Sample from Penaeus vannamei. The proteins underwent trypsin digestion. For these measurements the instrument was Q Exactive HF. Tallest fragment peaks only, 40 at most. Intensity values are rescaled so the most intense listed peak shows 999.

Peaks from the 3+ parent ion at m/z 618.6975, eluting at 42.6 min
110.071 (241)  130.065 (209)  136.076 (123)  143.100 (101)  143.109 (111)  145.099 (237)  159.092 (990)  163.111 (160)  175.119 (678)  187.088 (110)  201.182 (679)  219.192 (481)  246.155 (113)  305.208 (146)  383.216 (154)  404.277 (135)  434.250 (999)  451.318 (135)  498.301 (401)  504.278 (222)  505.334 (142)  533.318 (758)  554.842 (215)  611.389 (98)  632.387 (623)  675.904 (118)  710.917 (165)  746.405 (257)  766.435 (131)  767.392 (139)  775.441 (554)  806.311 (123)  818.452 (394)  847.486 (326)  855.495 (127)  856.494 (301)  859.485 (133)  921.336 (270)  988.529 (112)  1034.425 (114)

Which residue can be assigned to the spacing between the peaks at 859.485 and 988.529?
Delta = 129.044; match: glutamate (E) (residue mass 129.043).

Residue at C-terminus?
R (arginine).

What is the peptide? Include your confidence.
  (itraq8)-EK(itraq8)EIIESLER, near certain

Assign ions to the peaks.
| m/z | ion |
|---|---|
| 175.12 | y1 |
| 504.28 | y4 |
| 746.41 | y6 |
| 859.49 | y7 |
| 988.53 | y8 |
| 710.92 | y9²⁺ |
| 434.25 | b1 |
| 498.30 | b3²⁺ |
| 554.84 | b4²⁺ |
| 611.39 | b5²⁺ |
| 675.90 | b6²⁺ |

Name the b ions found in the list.
b1, b3, b4, b5 and b6.

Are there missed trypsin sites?
Missed cleavages: 1; C-terminal to K2.

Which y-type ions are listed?
y1, y4, y6, y7, y8 and y9.

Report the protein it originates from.
LIM zinc-binding domain-containing protein (C7M84_021235, A0A3R7MKE3), residues 737 to 746.